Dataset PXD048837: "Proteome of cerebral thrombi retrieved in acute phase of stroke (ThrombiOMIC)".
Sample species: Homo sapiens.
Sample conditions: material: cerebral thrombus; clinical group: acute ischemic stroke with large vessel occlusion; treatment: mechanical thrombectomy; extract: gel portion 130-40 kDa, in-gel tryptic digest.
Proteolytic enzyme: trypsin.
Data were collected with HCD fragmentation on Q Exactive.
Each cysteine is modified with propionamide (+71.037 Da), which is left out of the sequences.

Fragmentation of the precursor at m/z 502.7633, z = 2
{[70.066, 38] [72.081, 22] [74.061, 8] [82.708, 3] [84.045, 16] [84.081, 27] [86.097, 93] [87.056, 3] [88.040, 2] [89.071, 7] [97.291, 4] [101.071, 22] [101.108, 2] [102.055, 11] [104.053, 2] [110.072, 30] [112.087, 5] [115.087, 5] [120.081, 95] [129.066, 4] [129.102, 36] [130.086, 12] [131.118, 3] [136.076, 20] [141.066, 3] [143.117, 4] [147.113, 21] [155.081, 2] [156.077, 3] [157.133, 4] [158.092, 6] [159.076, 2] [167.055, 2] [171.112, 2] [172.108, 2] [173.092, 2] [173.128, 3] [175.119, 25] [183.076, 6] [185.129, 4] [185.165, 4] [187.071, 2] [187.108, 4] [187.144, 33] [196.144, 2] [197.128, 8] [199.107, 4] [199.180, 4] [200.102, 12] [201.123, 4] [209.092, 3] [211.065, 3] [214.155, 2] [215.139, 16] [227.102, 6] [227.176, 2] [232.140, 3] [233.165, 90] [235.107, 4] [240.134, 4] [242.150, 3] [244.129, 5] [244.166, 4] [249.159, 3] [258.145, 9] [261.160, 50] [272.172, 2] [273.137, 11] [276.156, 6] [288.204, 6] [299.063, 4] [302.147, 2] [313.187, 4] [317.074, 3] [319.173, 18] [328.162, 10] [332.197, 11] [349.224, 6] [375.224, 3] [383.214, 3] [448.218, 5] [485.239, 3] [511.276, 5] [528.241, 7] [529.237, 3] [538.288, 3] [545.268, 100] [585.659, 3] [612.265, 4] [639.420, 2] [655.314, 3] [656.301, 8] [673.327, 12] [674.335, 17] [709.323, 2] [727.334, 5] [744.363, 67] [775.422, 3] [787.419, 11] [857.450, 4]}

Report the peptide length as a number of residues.
9 residues long.

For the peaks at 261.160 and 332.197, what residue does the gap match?
It works out to 71.037, which fits alanine (A) (residue mass 71.037).

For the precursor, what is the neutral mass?
By the relation M = (m/z − 1.00728) × 2, M is 1003.512 Da.

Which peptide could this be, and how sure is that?
  FLAQPESGR 0.99

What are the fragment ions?
545.268 is y5, 120.081 is imm F, 86.097 is imm L/I, 233.165 is a2, 744.363 is y7, 261.160 is b2, 70.066 is imm P, 175.119 is y1, 101.071 is imm Q, 319.173 is y3, 84.045 is imm E-H2O, 200.102 is internal AQ, 673.327 is y6, 273.137 is y5++, 102.055 is imm E, 332.197 is b3, 328.162 is y6-H2O++, 656.301 is y6-NH3, 528.241 is y5-NH3, 227.102 is internal PE, 158.092 is y1-NH3, 112.087 is imm R-NH3, 448.218 is y4, 727.334 is y7-NH3, 199.107 is internal PE-CO, 185.129 is internal LA, 857.450 is y8, 157.133 is internal LA-CO, 313.187 is internal LAQ, 655.314 is y6-H2O, 232.140 is y2, 209.092 is internal PE-H2O, 302.147 is y3-NH3, 172.108 is internal AQ-CO

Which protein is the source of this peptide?
Integrin alpha-IIb (ITGA2B, P08514), residues 162 to 170.